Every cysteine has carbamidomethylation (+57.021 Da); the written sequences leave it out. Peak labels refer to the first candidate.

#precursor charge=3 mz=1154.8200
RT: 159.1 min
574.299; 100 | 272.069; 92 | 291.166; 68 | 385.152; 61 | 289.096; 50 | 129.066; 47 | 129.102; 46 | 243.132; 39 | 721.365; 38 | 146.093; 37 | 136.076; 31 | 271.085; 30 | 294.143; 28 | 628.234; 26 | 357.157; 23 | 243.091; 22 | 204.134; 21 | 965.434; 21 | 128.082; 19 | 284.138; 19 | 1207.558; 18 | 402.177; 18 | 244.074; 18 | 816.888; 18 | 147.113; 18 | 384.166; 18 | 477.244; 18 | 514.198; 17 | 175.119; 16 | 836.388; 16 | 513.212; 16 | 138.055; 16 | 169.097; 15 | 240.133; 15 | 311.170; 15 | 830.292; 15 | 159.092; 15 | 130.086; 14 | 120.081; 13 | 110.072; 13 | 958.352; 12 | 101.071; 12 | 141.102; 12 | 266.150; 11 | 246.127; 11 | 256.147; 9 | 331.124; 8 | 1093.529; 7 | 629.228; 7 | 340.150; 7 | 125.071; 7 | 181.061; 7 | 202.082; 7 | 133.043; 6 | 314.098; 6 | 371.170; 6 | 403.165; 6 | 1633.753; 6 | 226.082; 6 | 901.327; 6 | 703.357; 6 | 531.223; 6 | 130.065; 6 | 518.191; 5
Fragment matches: 147.113: y1, 204.134: y2, 291.166: y3, 477.244: y4, 574.299: y5, 721.365: y6, 836.388: y7, 965.434: y8, 1093.529: y9, 1207.558: y10, 816.888: y14^2, 289.096: b2, 402.177: b3, 531.223: b4, 129.102: y1-H2O, 130.086: y1-NH3, 703.357: y6-H2O, 271.085: b2-H2O, 272.069: b2-NH3, 384.166: b3-H2O, 385.152: b3-NH3, 513.212: b4-H2O, 514.198: b4-NH3, 628.234: b5-H2O, 629.228: b5-NH3, 830.292: b7-H2O, 901.327: b8-H2O, 958.352: b9-H2O, 101.071: a1, 129.066: internal AG, 141.102: internal PA-CO, 169.097: internal PA, 202.082: internal SN, 240.133: internal PAA, 243.132: internal LE, 284.138: internal PW, 331.124: internal SNE, 371.170: internal PWS, 403.165: internal CLE, 518.191: internal CLED, 120.081: Imm-F, 133.043: Imm-C(cam), 136.076: Imm-Y, 159.092: Imm-W
Best match: QCLEDSDAGASNEYDSSPAAWNKEDFPWSGK isolated at M+1
ID confidence: low
Alternatives: QCLEDSDAGASN[Deamidated]EYDSSPAAWNKEDFPWSGK - very low
Precursor neutral mass: 3461.438 Da (M+1 peak)

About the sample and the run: This one is from Homo sapiens. Recorded for this sample: material: fibroblast cells; treatment: interleukin 1-beta; extract: nuclear protein fraction; method: data-dependent LC-MS/MS, Q Exactive, label-free. Proteins were digested with trypsin. How were the ions fragmented? By HCD.